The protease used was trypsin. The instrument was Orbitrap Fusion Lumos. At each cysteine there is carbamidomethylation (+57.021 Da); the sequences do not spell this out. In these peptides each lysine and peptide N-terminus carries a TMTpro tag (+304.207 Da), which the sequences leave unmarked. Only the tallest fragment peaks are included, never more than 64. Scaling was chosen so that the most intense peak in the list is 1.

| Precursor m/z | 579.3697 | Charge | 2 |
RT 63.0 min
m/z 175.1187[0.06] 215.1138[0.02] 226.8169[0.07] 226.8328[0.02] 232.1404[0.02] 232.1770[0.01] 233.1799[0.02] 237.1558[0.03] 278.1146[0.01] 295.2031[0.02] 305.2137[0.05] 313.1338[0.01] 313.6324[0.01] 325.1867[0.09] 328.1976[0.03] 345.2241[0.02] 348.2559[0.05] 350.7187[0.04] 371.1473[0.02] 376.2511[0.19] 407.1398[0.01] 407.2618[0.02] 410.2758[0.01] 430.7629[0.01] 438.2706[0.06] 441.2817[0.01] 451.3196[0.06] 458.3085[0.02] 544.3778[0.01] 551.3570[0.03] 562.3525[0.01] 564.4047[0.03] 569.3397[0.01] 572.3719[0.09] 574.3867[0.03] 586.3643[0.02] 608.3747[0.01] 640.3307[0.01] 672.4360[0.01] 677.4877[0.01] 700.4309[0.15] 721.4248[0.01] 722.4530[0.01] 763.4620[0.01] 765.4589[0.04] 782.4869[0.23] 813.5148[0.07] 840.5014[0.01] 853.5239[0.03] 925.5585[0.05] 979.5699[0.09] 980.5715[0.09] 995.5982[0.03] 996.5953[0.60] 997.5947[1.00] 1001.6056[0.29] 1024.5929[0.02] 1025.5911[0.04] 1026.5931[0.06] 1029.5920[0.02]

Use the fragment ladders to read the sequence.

A precursor at m/z 579.3697 with charge 2+ means a neutral mass of 1156.725 Da.

From a start of water plus a proton (19.018), the y ions read from the C-terminal end:
y1 175.1187: +156.1009 = R
y2 232.1404: +57.0217 = G
y3 345.2241: +113.0837 = L/I
y4 458.3085: +113.0844 = L/I
y5 586.3643: +128.0558 = Q
y7 782.4869: +196.1226 = a gap that may be P + V (this step gives no order)
End of the y ladder to MH+: 375.25 = A with the terminal +304.21

In the b series, reading runs from the N-terminus and begins at a proton (1.007):
b1 376.2511: +375.2438 = A with the terminal +304.21
b3 572.3719: +196.1208 = a gap that may be P + V (this step gives no order)
b4 700.4309: +128.0590 = Q
b5 813.5148: +113.0839 = L/I
Last b -> MH+ - H2O (whole peptide): 326.21 = residues left unassigned

Combined: A<gap 196.1208>QLLGR. These steps give only the mass of each gap. L = Leu or Ile.

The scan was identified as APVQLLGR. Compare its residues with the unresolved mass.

PV weighs 196.121, for the gap of 196.1208.
Peptide mass: 1156.725 Da (calculated).

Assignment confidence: confident
Annotated peaks:
mz,ion
175.1187,y(1)
232.1404,y(2)
345.2241,y(3)
458.3085,y(4)
586.3643,y(5)
782.4869,y(7)
376.2511,b(1)
572.3719,b(3)
700.4309,b(4)
813.5148,b(5)
215.1138,y(2)-NH3
328.1976,y(3)-NH3
441.2817,y(4)-NH3
569.3397,y(5)-NH3
765.4589,y(7)-NH3
348.2559,a(1)
544.3778,a(3)
672.4360,a(4)
325.1867,PVQ internal
438.2706,PVQL internal
551.3570,PVQLL internal
608.3747,PVQLLG internal
305.2137,cleaved tag